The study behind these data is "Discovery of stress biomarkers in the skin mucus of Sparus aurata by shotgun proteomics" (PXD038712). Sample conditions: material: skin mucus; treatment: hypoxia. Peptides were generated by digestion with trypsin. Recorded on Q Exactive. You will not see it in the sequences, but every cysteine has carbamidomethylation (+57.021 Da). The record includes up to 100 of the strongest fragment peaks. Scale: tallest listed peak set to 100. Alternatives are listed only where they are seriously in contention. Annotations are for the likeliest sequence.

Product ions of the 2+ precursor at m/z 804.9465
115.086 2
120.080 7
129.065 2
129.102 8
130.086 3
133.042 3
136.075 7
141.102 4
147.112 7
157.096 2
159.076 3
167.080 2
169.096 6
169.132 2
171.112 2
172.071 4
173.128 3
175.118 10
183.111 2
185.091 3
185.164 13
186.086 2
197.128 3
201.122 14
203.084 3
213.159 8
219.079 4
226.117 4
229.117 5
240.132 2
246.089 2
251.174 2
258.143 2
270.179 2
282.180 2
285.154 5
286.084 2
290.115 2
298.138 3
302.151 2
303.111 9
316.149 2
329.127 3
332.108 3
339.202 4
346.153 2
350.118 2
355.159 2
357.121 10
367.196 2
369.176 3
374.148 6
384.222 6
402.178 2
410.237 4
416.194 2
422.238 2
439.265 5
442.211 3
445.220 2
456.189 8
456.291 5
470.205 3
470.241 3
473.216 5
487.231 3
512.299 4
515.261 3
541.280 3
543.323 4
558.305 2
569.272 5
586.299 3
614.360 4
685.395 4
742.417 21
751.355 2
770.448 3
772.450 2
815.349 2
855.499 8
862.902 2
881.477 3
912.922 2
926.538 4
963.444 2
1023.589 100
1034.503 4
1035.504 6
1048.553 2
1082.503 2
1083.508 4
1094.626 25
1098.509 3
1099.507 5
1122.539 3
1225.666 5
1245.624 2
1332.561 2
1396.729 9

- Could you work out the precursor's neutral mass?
  (m/z − 1.00728) × 2 = 1607.878 Da.

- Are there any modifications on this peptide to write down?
  No reportable modification.

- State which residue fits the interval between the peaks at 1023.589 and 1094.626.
  A gap of 71.037 fits alanine (A), residue mass 71.037.

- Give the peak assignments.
  * 175.118 = y_1 +R
* 456.291 = y_4 +PAL
* 543.323 = y_5 +S
* 614.360 = y_6 +A
* 685.395 = y_7 +A
* 742.417 = y_8 +G
* 855.499 = y_9 +L
* 926.538 = y_10 +A
* 1023.589 = y_11 +P
* 512.299 = y_11++
* 1094.626 = y_12 +A
* 1225.666 = y_13 +M
* 1396.729 = y_15 +GN
* 213.159 = b_2 +VI
* 270.179 = b_3 +G
* 384.222 = b_4 +N
* 515.261 = b_5 +M
* 586.299 = b_6 +A
* 439.265 = y_4-NH3
* 367.196 = b_4-NH3
* 569.272 = b_6-NH3
* 1048.553 = b_12-H2O
* 185.164 = a_2
* 558.305 = a_6
* 129.065 = int GA
* 141.102 = int AP-CO
* 157.096 = int SP-CO
* 159.076 = int AS
* 167.080 = int SP-H2O
* 169.096 = int AP
* 171.112 = int IG
* 172.071 = int GN
* 185.091 = int SP
* 203.084 = int MA
* 240.132 = int APA
* 246.089 = int NM
* 282.180 = int PAL
* 285.154 = int IGN
* 303.111 = int GNM
* 339.202 = int PALG
* 374.148 = int GNMA
* 410.237 = int PALGA
* 416.194 = int IGNM

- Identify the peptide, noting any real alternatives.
  1) VIGNMAPALGAASPALR | 99%

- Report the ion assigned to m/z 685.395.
  mz=685.395; ion=y_7; description=the last 7 residues (AASPALR), charge 1+

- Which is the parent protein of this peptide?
  Apolipoprotein B-100-like (LOC115574656, A0A671W857), residues 463 to 479; the same sequence is also encoded elsewhere (other genes: 1).

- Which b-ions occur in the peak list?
  b2, b3, b4, b5 and b6.